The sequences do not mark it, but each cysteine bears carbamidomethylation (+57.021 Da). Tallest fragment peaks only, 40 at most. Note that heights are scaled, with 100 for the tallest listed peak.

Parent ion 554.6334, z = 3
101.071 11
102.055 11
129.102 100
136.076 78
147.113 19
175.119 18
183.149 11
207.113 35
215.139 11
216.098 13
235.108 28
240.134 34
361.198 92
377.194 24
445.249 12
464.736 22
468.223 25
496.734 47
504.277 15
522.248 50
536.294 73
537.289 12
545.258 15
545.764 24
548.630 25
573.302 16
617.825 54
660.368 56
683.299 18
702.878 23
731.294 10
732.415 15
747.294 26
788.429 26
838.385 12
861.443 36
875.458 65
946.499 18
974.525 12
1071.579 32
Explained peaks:
102.055,a1
129.102,y1-H2O
136.076,immonium Y
147.113,y1
240.134,b2-H2O
536.294,y9^2
548.630,parent-H2O^3
573.302,b5-H2O
617.825,y10^2
702.878,y12^2
861.443,y7
974.525,y8
1071.579,y9
Peptide candidates:
1) EKAVYPIESVRENK (confidence 0.90)
Mods: none | Intensity explained: 42% | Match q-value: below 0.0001 | Source protein: Glycine dehydrogenase (decarboxylating) (gcvP, A0A6N2SGA2) | Neutral mass: 1660.878 Da | Order not fixed by the main ion series: E1-K2, A3-V4, E8-N13
Likely interfering peptide: YASQGVESIR [z=2] - y1 175.119, b2 235.108, y4 504.277, y6 660.368, y7 788.429, y8 875.458, y9 946.499

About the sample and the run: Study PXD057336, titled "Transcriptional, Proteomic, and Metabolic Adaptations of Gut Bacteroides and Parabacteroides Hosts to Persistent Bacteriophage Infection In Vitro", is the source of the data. Digested with trypsin. Peptides were fragmented with HCD and the spectra were recorded on Orbitrap Exploris 480.